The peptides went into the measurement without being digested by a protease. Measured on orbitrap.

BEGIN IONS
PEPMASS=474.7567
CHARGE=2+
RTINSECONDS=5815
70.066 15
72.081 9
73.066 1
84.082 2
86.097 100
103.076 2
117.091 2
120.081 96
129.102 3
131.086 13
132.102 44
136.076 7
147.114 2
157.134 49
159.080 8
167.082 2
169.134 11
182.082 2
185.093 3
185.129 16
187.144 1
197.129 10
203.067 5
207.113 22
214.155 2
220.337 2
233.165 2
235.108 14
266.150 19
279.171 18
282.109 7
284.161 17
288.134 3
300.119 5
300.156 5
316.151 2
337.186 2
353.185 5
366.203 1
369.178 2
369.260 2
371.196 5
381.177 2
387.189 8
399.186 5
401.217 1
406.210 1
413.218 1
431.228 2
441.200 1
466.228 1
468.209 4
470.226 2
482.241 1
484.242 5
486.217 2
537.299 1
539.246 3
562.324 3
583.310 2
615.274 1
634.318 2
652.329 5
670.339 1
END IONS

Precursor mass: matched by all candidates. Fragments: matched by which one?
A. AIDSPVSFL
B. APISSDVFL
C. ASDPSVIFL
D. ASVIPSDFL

(A)
Matching b and y ions: 10 for A, 3 for B, 3 for C and 3 for D.

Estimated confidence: high
Assigned peaks: 70.066 [P immonium], 72.081 [V immonium], 86.097 [L/I immonium], 120.081 [F immonium], 132.102 [y1+], 157.134 [a2+], 167.082 [int(SP-H2O)], 169.134 [int(PV-CO)], 185.093 [int(SP)], 185.129 [b2+], 197.129 [int(PV)], 203.067 [int(DS)], 207.113 [int(SF-CO)], 235.108 [int(SF)], 266.150 [int(SPV-H2O)], 279.171 [y2+], 282.109 [int(DSP-H2O)], 284.161 [int(SPV)], 300.119 [int(DSP)], 300.156 [b3+], 316.151 [int(IDS)], 366.203 [y3+], 369.178 [b4-H2O+], 371.196 [int(SPVS)], 387.189 [b4+], 399.186 [int(DSPV)], 431.228 [int(PVSF)], 466.228 [b5-H2O+], 484.242 [b5+], 562.324 [y5+], 583.310 [b6+], 652.329 [b7-H2O+], 670.339 [b7+]